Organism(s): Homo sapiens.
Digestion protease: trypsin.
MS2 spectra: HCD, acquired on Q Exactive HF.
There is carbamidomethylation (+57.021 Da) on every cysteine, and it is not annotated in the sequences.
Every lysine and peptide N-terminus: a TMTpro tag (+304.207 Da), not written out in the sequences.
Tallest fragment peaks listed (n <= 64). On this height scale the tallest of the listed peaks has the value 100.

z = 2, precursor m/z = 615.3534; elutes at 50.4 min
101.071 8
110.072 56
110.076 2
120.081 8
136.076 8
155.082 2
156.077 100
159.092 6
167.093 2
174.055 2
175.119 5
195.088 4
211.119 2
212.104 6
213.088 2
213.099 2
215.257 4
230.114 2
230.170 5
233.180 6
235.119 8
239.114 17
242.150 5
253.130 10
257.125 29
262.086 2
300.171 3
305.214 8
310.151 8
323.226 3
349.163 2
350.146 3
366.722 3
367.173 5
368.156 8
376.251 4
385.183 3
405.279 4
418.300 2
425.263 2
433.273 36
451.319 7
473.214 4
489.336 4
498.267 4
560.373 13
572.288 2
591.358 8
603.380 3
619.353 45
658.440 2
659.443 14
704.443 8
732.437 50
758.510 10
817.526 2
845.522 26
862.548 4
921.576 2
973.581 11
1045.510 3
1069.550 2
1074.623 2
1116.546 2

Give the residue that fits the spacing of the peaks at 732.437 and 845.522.
The residue matching the gap of 113.085 is leucine or isoleucine (L/I), residue mass 113.084.

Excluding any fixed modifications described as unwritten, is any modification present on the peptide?
No.

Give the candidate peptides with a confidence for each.
QWLLQTH [99%]

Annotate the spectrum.
imm Q 101.071, imm H 110.072, y1 156.077, imm W 159.092, internal-QT-H2O 212.104, internal-QT 230.114, y2-H2O 239.114, internal-LQ 242.150, y2 257.125, internal-WL 300.171, intact tag 305.214, y3-H2O 367.173, y3-NH3 368.156, y3 385.183, a1 405.279, b1 433.273, y4 498.267, a2 591.358, b2 619.353, a3 704.443, b3 732.437, a4 817.526, b4 845.522, b5 973.581, b6 1074.623